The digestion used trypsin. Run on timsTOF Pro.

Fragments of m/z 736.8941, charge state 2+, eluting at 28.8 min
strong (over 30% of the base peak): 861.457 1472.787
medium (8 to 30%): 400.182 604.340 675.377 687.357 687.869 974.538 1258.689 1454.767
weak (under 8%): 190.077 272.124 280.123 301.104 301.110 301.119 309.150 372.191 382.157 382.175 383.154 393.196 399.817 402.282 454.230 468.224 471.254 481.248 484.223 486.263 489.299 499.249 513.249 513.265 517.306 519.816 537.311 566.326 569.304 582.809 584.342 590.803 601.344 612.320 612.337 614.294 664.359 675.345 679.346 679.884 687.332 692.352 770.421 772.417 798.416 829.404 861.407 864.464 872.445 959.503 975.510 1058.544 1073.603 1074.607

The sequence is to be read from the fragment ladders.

From precursor m/z 736.8941 and charge 2+, the neutral mass comes to 1471.774 Da.

The y ladder begins at 19.018 (water plus a proton) and is read from the C-terminus:
y(n) 402.282: +383.264 = a gap of unknown composition
y(n) 517.306: +115.024 = D
y(n) 604.340: +87.034 = S
y(n) 675.377: +71.037 = A
y(n) 861.457: +186.080 = W
y(n) 974.538: +113.081 = L/I
y(n) 1073.603: +99.065 = V
y(n) 1258.689: +185.086 = tentatively A + N, or G + Q, order unknown
Last y -> MH+ (whole peptide): 214.09 = tentatively D + V, order unknown

Take a proton (1.007) as the start and read the b series from the N-terminus:
b(n) 272.124: +271.117 = tentatively D + R, order unknown
b(n) 400.182: +128.058 = Q
b(n) 499.249: +99.067 = V
b(n) 612.337: +113.088 = L/I
b(n) 798.416: +186.079 = W

From b 272.124, y 1258.689 and the neutral mass: 57.02 = G

These singly charged ions give only part of the sequence: <gap 214.09>GQVLWASD<gap 383.264>. L is written for L/I.

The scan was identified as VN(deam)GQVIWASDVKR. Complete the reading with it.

The gap of 214.09 is VN(deam), calculated 214.095.
The gap of 383.264 is VKR, calculated 383.264.
Its calculated mass is 1471.778 Da, and the precursor gives 1471.774.

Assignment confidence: very high, 99%
Ions assigned: b3 = 272.124 | b4-H2O = 382.175 | b4-NH3 = 383.154 | b4 = 400.182 | y3 = 402.282 | a5 = 471.254 | b5-H2O = 481.248 | b5 = 499.249 | y4 = 517.306 | y9 2+ = 537.311 | a6 = 584.342 | y10 2+ = 601.344 | y5 = 604.340 | b6 = 612.337 | y6 = 675.377 | y12 2+ = 687.357 | a7 = 770.421 | b7 = 798.416 | y7 = 861.457 | y8 = 974.538 | y9 = 1073.603 | y9 iso1 = 1074.607 | y11 = 1258.689 | parent = 1472.787